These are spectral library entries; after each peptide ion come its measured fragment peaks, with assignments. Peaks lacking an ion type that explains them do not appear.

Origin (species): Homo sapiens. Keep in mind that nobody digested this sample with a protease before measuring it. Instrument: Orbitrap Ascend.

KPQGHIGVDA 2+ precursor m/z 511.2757
205.082 276 y2
548.294 491 b5
661.379 401 b6
668.335 71 y7
718.401 992 b7
779.369 87 y8-17
796.397 80 y8
817.471 624 b8
915.466 147 b9-17
932.496 999 b9
Estimated confidence: very high